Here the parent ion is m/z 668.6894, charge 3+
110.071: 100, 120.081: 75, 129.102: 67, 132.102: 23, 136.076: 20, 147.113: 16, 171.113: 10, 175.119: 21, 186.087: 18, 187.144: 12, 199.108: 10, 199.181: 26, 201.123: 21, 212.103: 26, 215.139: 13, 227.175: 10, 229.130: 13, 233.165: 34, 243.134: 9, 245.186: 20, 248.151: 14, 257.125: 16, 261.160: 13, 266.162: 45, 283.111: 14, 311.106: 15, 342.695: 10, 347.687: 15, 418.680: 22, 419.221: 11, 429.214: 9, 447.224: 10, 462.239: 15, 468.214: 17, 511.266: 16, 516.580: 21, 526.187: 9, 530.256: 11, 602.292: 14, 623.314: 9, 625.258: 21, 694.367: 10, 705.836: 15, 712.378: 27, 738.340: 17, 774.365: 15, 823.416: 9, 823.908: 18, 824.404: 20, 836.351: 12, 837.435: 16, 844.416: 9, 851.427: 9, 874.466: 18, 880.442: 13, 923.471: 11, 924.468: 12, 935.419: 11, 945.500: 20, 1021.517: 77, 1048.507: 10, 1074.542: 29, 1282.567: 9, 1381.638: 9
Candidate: HKPTFTPNVDTGDHVIII - highly likely, 90%
Formula: C91H142N24O27 | Calculated monoisotopic mass: 2003.0476 Da | Precursor mass error: -0.6 ppm | Explained intensity: 34%
Annotated peaks: {"immonium H": 110.071, "immonium F": 120.081, "b(2)": 266.162, "b(6)": 712.378, "y(1)": 132.102, "y(2)": 245.186, "b(13)++": 705.836, "b(14)++": 774.365, "b(6)-H2O++": 347.687, "b(8)++": 462.239, "b(2)-H2O": 248.151, "b(16)++": 880.442, "b(8) iso1": 924.468, "b(8)": 923.471, "b(6)-H2O": 694.367, "y(2)-H2O": 227.175, "int(PTFT)": 447.224}

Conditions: Digest: trypsin. Recorded with HCD fragmentation (instrument: Orbitrap Exploris 480).